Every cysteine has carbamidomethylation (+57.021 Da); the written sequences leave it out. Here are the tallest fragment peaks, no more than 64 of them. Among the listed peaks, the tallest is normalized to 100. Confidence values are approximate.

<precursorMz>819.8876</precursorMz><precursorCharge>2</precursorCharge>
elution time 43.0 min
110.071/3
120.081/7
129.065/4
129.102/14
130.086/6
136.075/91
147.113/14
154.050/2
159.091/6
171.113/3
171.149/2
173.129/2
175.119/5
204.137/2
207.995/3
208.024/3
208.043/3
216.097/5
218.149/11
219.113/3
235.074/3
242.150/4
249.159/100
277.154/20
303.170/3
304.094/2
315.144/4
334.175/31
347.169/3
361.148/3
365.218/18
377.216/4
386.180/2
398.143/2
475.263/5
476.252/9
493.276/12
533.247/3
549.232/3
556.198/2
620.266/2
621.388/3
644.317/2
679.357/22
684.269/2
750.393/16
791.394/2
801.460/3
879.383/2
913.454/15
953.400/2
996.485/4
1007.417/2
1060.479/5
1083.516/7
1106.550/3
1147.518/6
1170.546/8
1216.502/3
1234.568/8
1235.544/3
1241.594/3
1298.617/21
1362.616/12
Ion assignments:
120.081 → imm. F
129.065 → int(GA)
129.102 → y1-H2O
130.086 → y1-NH3
136.075 → imm. Y
147.113 → y1
159.091 → imm. W
171.113 → int(IG)
216.097 → int(GAS)
218.149 → y2
219.113 → int(FA)
235.074 → int(SM[Oxidation])
242.150 → int(IGA)
249.159 → a2
277.154 → b2
315.144 → int(WQ)
334.175 → b3
347.169 → int(QFA)
365.218 → y3
386.180 → int(AWQ)
475.263 → y4-H2O
476.252 → y4-NH3
493.276 → y4
533.247 → int(AWQF)
679.357 → y5
750.393 → y6
913.454 → y7
996.485 → y8-CH4SO
1060.479 → y8
1147.518 → y9
1234.568 → y10
1241.594 → y11-CH4SO
1298.617 → y12-CH4SO
1362.616 → y12
Top hit: YIGASSM[Oxidation]YAWQFAK
Probability: 99%
PTMs: oxidation on M7; Monoisotopic mass: 1637.7548 Da; Intensity explained: 85%; Bonds covered: 12 of 13; Measured neutral mass: 1637.761 Da; Order not fixed by the main ion series: Y1-I2

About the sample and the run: Proteolysis: trypsin. MS2 spectra: HCD, acquired on Q Exactive.